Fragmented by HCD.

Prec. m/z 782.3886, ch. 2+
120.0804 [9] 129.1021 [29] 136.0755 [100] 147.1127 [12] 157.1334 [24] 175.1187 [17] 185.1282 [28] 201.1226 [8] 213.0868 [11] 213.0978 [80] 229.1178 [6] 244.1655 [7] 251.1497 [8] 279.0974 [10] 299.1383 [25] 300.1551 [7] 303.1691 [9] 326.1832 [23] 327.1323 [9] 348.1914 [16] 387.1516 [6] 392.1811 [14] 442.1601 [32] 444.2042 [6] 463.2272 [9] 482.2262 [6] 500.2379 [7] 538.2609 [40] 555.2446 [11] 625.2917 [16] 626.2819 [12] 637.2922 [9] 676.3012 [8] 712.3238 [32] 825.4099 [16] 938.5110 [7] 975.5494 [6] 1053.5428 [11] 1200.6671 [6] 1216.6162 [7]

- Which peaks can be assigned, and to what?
  213.0978 (y2 +HG); 326.1832 (y3 +I); 538.2609 (y5 +PD); 625.2917 (y6 +S); 712.3238 (y7 +S); 825.4099 (y8 +I); 185.1282 (b2 +AL); 348.1914 (b3 +Y); 626.2819 (b5 +YD); 157.1334 (a2); 201.1226 (internal IS); 213.0868 (internal PD); 229.1178 (internal DL); 251.1497 (internal IH); 279.0974 (internal YD); 299.1383 (internal YY-CO); 327.1323 (internal YY); 387.1516 (internal SSPD); 392.1811 (internal YDL); 442.1601 (internal YYD); 463.2272 (internal PDIH); 555.2446 (internal LYYD); 136.0755 (Imm-Y)

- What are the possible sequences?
  ALYYDLISSPDIHG
How sure: 0.99

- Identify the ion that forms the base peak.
  m/z 136.0755: Imm-Y, the immonium ion of tyrosine.

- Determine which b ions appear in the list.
  b2, b3 and b5.